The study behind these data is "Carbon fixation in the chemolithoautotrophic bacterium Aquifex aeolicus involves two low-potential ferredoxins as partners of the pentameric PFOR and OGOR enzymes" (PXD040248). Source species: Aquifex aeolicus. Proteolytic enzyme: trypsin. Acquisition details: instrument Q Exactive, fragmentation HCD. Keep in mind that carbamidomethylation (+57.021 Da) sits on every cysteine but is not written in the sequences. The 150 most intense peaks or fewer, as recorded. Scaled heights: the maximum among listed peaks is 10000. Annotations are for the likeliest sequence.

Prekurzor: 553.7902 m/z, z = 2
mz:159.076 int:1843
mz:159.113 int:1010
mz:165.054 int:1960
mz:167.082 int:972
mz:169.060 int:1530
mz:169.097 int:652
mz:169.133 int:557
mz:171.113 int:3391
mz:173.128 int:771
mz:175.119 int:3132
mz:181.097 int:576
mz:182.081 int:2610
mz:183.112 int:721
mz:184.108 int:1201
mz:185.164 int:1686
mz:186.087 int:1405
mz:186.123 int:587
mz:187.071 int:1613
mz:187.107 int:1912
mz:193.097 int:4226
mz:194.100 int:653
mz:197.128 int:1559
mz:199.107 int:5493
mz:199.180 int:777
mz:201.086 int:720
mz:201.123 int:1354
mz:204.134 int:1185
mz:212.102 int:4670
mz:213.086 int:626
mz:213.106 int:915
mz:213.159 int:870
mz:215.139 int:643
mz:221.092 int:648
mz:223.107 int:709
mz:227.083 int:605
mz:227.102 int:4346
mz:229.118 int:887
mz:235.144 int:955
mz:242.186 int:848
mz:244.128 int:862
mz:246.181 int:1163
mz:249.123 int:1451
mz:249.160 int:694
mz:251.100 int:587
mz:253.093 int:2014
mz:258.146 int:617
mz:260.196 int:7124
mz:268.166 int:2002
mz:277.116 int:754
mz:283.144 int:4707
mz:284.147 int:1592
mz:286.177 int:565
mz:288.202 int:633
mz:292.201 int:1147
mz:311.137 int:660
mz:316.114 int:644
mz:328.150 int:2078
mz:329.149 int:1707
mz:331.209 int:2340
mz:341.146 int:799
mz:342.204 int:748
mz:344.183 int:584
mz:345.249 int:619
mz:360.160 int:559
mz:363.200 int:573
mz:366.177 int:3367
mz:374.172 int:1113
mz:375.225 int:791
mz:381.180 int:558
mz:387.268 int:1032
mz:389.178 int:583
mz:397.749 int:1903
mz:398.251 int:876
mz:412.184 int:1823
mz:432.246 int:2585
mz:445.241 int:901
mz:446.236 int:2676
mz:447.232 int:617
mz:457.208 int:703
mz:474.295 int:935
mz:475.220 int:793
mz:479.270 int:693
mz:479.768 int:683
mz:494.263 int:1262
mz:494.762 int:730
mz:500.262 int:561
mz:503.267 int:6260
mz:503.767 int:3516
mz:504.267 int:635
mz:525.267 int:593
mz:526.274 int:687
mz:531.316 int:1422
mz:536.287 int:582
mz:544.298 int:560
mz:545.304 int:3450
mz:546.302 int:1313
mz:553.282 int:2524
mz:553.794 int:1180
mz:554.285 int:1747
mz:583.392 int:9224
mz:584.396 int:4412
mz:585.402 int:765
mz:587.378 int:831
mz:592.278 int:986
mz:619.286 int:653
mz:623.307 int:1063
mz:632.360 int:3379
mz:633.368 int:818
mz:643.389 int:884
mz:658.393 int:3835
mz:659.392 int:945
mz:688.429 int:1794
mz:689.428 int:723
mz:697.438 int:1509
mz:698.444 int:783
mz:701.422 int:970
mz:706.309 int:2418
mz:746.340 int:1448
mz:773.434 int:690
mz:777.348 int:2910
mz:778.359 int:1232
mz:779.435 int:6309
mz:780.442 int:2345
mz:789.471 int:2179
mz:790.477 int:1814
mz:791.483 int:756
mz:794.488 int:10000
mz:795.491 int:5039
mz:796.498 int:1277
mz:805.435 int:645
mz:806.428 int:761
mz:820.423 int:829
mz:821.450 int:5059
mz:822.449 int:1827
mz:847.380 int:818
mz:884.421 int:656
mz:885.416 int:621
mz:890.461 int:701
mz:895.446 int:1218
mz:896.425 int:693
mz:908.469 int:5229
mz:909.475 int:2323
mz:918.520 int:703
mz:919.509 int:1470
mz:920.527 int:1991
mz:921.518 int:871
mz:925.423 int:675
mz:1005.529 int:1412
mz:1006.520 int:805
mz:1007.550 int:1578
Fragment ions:
y2 260.196
y3 375.225
y4 432.246
y5 531.316
y6 632.360
y7 779.435
y8 908.469
y9 1005.529
y9^2 503.267
b2 199.107
b3 328.150
b4 475.220
b8 847.380
y2-H2O 242.186
y8-H2O 890.461
y9-H2O^2 494.263
b2-H2O 181.097
b4-H2O 457.208
a2 171.113
parent^2 553.794
internal TVG 258.146
internal PEF 374.172
y9-H2O^2 M+1 494.762
y9^2 M+1 503.767
y9^2 M+2 504.267
y6 M+1 633.368
y7 M+1 780.442
y8 M+1 909.475
Sequence: TPEFTVGDLK
Chance of being right: 0.99
Modified residues: none; Calculated monoisotopic mass: 1105.5655 Da; From protein: ATPase dynein-related AAA domain-containing protein (aq_2011, O67811); Taxon: Aquifex aeolicus; Precursor neutral mass: 1105.566 Da; Order not fixed by the main ion series: L9-K10